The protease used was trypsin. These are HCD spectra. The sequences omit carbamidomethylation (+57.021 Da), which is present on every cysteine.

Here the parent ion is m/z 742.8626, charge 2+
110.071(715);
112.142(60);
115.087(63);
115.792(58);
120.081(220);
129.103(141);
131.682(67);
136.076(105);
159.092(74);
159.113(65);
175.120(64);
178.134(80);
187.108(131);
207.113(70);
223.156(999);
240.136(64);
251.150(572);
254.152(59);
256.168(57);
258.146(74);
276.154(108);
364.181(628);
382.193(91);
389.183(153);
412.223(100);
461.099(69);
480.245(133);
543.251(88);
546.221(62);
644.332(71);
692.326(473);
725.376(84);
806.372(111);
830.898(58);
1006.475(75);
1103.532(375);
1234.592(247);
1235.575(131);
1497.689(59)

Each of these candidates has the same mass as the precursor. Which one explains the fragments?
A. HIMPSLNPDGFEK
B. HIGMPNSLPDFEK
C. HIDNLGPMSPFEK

Answer: A
Matches (b and y ions) = 9 for A, 3 for B and 3 for C.

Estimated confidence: 0.99
Peak assignments:
223.16 → a2
110.07 → imm H
364.18 → b3-H2O
251.15 → b2
692.33 → y6
1103.53 → y10
1234.59 → y11
120.08 → imm F
129.10 → y1-H2O
480.25 → y4
806.37 → y7
276.15 → y2
382.19 → b3
1006.48 → y9
258.15 → y2-H2O
546.22 → int PDGFE